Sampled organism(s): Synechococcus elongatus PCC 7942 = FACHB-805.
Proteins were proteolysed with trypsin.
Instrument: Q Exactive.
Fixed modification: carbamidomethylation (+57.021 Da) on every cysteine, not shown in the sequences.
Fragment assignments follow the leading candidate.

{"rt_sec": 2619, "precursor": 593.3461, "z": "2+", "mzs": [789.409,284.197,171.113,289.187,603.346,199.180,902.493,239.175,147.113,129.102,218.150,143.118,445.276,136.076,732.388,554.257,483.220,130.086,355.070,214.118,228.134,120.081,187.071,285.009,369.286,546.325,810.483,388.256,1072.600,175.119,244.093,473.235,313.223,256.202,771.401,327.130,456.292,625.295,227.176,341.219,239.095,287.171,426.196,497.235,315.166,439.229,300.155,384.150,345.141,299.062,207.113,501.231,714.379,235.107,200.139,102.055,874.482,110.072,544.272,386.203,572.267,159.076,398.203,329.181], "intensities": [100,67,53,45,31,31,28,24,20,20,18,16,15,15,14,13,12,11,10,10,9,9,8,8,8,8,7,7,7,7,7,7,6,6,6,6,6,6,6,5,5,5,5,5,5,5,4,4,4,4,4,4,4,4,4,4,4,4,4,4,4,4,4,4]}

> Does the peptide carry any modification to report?
None.

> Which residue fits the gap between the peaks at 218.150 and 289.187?
The gap equals 71.037 and corresponds to alanine (A), which has a residue mass of 71.037.

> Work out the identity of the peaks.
{"789.409": "y9", "284.197": "b3", "171.113": "b2", "289.187": "y3", "603.346": "y7", "199.180": "int(LI-CO)", "902.493": "y10", "147.113": "y1", "129.102": "y1-H2O", "218.150": "y2", "143.118": "a2", "445.276": "y5", "732.388": "y8", "130.086": "y1-NH3", "228.134": "int(GVA)", "187.071": "int(GE)", "546.325": "y6", "388.256": "y4", "1072.600": "y12", "244.093": "int(GEG)", "256.202": "a3", "771.401": "y9-H2O", "227.176": "int(LI)", "341.219": "int(GLIG)", "315.166": "int(GTGV)", "300.155": "int(IGE)", "345.141": "int(GEGT)", "714.379": "y8-H2O", "200.139": "y2-H2O", "102.055": "immonium E", "386.203": "y9-H2O++", "159.076": "int(GT)", "329.181": "int(TGVA)"}

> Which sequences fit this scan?
LGLIGEGTGVAAK
Certainty: secure, 99%
Other possibilities: none in contention

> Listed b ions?
b2 and b3.

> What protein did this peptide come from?
ATPase (Synpcc7942_0260, Q31RM7), residues 35 to 47 (shared; other genes: 1).

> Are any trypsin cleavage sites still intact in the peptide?
No site was missed.

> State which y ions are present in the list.
y1, y2, y3, y4, y5, y6, y7, y8, y9, y10 and y12.